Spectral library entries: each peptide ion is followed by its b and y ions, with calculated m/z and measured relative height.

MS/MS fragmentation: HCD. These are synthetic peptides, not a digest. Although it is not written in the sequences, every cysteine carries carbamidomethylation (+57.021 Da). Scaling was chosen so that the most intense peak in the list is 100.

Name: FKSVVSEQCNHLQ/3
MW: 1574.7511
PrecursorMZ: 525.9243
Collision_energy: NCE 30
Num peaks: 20
147.076 100 y1
260.160 16 y2
276.171 19 b2
336.150 11 y5++
363.203 6 b3
389.211 8 b7++
397.219 16 y3
400.179 10 y6++
453.240 10 b8++
462.271 23 b4
508.217 5 y8++
511.262 31 y4
561.340 24 b5
648.372 13 b6
671.293 63 y5
777.414 17 b7
799.352 26 y6
905.473 10 b8
928.394 9 y7
1015.426 9 y8

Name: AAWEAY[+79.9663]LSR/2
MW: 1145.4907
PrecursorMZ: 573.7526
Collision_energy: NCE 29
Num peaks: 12
143.081 7 b2
175.119 6 y1
262.151 7 y2
329.161 12 b3
375.235 7 y3
458.203 6 b4
502.716 32 y7++
529.241 2 b5
618.265 28 y4
689.302 100 y5
818.344 49 y6
1004.424 27 y7

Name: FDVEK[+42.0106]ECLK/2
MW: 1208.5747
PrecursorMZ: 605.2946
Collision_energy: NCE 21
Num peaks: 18
147.113 22 y1
260.197 7 y2
263.103 82 b2
362.171 34 b3
420.228 18 y3
424.713 4 y6++
474.247 95 y7++
491.214 23 b4
531.760 8 y8++
549.270 38 y4
661.319 16 b5
719.376 68 y5
790.362 8 b6
848.418 100 y6
947.487 83 y7
950.392 5 b7
1062.514 28 y8
1063.476 17 b8

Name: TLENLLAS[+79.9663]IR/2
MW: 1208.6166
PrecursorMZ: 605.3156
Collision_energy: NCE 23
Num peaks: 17
175.119 16 y1
215.139 81 b2
288.203 13 y2
344.182 31 b3
376.707 2 y6++
455.201 42 y3
458.225 17 b4
498.250 33 y8++
526.238 58 y4
554.792 10 y9++
571.309 45 b5
639.323 100 y5
684.393 24 b6
752.407 27 y6
755.430 9 b7
866.450 55 y7
995.492 91 y8

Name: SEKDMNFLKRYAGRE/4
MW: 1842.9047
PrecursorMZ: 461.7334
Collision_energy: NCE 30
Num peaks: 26
148.060 21 y1
173.092 1 b3++
217.082 13 b2
331.526 3 y8+++
361.183 4 y3
376.196 6 y6++
380.549 7 y9+++
418.563 2 y10+++
432.220 3 y4
440.243 44 y7++
460.204 13 b4
462.243 100 y11+++
495.250 3 b12+++
496.785 55 y8++
500.586 17 y12+++
543.284 53 y13+++
570.320 44 y9++
586.298 6 y14+++
591.244 6 b5
595.283 4 y5
627.341 23 y10++
692.861 13 y11++
705.287 9 b6
742.372 8 b12++
750.375 28 y12++
751.385 11 y6

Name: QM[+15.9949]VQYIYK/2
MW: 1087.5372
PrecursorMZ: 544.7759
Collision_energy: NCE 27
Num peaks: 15
147.113 45 y1
276.101 16 b2
310.176 100 y2
375.170 17 b3
407.229 9 y6++
423.260 28 y3
480.747 5 y7++
503.228 3 b4
586.324 78 y4
666.292 7 b5
714.382 65 y5
779.376 5 b6
813.451 89 y6
942.439 2 b7
960.486 7 y7

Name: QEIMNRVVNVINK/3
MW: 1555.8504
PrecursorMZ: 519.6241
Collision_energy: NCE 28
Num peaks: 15
147.113 10 y1
258.108 8 b2
261.156 23 y2
371.193 2 b3
374.240 11 y3
528.320 54 y9++
542.782 3 b9++
587.351 25 y5
592.316 2 b10++
593.840 100 y10++
650.382 58 y11++
686.420 12 y6
705.880 5 b12++
714.903 14 y12++
785.488 3 y7

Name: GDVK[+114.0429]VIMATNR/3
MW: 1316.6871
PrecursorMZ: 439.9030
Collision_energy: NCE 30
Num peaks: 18
173.056 3 b2
175.119 11 y1
257.635 2 b4++
272.124 7 b3
289.162 7 y2
296.647 3 y5++
307.169 2 b5++
390.210 31 y3
461.247 81 y4
514.262 19 b4
515.273 4 b9++
523.792 3 y8++
592.287 100 y5
613.330 33 b5
705.371 20 y6
726.414 14 b6
804.440 6 y7
857.455 1 b7

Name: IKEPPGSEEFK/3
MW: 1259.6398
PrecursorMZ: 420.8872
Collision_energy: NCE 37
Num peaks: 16
147.113 60 y1
186.118 4 b3++
234.644 2 b4++
242.186 36 b2
294.181 100 y2
355.198 27 b7++
371.229 45 b3
397.190 23 y7++
423.224 21 y3
445.716 15 y8++
468.282 18 b4
552.266 16 y4
639.298 24 y5
696.320 58 y6
793.373 43 y7
890.425 26 y8